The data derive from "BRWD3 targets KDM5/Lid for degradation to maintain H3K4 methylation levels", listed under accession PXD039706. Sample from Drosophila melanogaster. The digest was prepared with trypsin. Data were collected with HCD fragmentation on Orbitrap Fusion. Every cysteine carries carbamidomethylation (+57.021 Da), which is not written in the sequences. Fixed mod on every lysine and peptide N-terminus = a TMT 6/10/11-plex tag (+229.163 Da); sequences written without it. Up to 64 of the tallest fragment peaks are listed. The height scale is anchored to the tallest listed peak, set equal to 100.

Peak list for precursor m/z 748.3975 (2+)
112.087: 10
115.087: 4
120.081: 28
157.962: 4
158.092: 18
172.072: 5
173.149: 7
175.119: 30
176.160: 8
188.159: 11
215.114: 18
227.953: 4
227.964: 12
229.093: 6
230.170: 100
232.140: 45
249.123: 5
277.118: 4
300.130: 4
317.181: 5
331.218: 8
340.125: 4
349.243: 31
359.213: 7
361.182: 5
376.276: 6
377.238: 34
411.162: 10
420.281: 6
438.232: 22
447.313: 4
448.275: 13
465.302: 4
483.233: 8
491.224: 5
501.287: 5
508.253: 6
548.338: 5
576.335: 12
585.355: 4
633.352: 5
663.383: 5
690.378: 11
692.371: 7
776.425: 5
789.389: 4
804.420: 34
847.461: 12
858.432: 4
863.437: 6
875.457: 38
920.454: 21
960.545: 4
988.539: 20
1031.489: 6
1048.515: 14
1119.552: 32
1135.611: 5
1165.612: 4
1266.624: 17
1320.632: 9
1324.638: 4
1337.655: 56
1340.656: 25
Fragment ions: y1 +R 175.119 | y2 +G 232.140 | y3 +E 361.182 | y4 +F 508.253 | y6 +AL 692.371 | y8 +GN 863.437 | y9 +G 920.454 | y10 +Q 1048.515 | y11 +A 1119.552 | b1 +F 377.238 | b2 +A 448.275 | b3 +Q 576.335 | b4 +G 633.352 | b5 +G 690.378 | b6 +N 804.420 | b7 +A 875.457 | b8 +L 988.539 | b9 +F 1135.611 | y1-NH3 158.092 | y2-NH3 215.114 | y4-NH3 491.224 | y7-NH3 789.389 | y10-NH3 1031.489 | b7-NH3 858.432 | a1 349.243 | a2 420.281 | a3 548.338 | a6 776.425 | a7 847.461 | a8 960.545 | GN internal 172.072 | GGN internal 229.093 | FE-CO internal 249.123 | FE internal 277.118 | GGNA internal 300.130 | imm. R-NH3 112.087 | imm. F 120.081 | intact tag 230.170
Peptide call: FAQGGNALFEGR
Est. probability: 99%
Mods: only the fixed ones
Chemical formula: C64[13C]4H103N18[15N]O19
Calculated monoisotopic mass: 1494.7782 Da
Error: +1.5 ppm
Share of listed intensity explained: 71%
Bonds covered: 11 of 11
Protein match: Titin (sls, Q9I7U4)
Residues: 98-109
Species: Drosophila melanogaster
Order not fixed by the main ion series: none